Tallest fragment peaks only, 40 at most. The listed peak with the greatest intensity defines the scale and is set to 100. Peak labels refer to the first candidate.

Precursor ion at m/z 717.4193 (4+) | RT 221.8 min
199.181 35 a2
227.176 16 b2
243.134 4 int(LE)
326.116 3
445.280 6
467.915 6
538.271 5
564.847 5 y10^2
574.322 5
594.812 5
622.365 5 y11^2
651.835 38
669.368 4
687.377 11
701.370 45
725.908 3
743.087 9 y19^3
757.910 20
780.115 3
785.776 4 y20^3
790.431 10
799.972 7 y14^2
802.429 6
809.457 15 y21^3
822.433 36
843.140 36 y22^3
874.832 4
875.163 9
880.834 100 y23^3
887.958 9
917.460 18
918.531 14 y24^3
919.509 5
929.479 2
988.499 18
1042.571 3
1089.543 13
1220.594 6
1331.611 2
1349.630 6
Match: IILTAQPFRLDLLEDRSLLLSVNAR
Estimated probability: 0.90
Mods: none | Formula: C129H220N36O37 | Calculated monoisotopic mass: 2865.6440 Da | Error: +1.4 ppm | Intensity explained: 45% | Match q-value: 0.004 | Protein's organism: Mus musculus | Observed mass: 2865.648 Da | Order taken from the database: P7-D11, L12-E14, R16-R25
Likely interfering peptide: RM[+15.9949]ETRGAGVTLNVLEMTADDLENALK [z=4] - 445.280: y4 | 574.322: y5 | 802.429: y7 | 917.460: y8 | 988.499: y9 | 1089.543: y10 | 1349.630: y12

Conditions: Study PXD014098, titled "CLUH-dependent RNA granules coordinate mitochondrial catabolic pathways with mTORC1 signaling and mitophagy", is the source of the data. Organism of origin: Mus musculus. Recorded for this sample: material: primary hepatocytes; genotype: liver-specific Cluh knockout. The enzyme used for digestion was trypsin. Tandem mass spectra were obtained on Q Exactive by means of HCD fragmentation.